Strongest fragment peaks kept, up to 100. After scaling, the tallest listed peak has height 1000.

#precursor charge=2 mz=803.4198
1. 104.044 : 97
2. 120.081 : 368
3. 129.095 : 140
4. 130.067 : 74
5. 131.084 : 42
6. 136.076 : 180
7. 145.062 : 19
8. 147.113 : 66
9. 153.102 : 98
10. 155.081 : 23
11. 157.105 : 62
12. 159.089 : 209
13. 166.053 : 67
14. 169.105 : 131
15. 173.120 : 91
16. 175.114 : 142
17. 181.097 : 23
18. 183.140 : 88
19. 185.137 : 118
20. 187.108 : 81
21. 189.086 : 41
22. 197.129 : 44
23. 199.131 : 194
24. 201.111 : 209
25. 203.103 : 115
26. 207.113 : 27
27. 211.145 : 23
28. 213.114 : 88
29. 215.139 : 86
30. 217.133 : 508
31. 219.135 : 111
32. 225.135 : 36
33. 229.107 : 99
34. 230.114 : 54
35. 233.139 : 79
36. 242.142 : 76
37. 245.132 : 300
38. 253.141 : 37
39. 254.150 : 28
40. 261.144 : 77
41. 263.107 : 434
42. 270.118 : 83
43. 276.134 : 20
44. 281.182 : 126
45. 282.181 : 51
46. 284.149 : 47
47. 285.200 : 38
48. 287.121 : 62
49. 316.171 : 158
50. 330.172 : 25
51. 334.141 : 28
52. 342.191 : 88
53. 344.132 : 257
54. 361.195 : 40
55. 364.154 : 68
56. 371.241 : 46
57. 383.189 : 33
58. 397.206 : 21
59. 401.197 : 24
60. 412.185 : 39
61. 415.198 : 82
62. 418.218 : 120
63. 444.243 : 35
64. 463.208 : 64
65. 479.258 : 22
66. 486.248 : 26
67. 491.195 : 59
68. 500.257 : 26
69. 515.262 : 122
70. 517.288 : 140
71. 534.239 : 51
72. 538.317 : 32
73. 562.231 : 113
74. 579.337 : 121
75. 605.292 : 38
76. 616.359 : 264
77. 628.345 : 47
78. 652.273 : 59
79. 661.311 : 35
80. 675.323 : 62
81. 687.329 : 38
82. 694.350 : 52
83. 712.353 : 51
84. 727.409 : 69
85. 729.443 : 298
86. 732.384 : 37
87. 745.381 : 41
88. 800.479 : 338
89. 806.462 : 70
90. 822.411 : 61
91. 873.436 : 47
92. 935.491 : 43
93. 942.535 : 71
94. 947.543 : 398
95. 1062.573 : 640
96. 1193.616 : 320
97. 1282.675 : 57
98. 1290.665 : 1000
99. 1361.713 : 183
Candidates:
* MLAPMDFAIVVGWR | very high, 99%
Mods: none
Cleavages seen: 11 of 13
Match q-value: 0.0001
Measured neutral mass: 1604.825 Da
Order not shown by the fragments: M1-L2, W13-R14
Annotated peaks: {"immonium F": 120.081, "b2": 245.132, "int LAP": 282.181, "b3": 316.171, "int DFA": 334.141, "y2": 361.195, "y3-NH3": 401.197, "y3": 418.218, "int PMDF": 491.195, "y4-NH3": 500.257, "y4": 517.288, "int PMDFA": 562.231, "y5": 616.359, "int PMDFAI": 675.323, "y6": 729.443, "y7": 800.479, "y8": 947.543, "y9": 1062.573, "y10": 1193.616, "y11": 1290.665, "y12": 1361.713}

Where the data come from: Proteolytic enzyme: trypsin.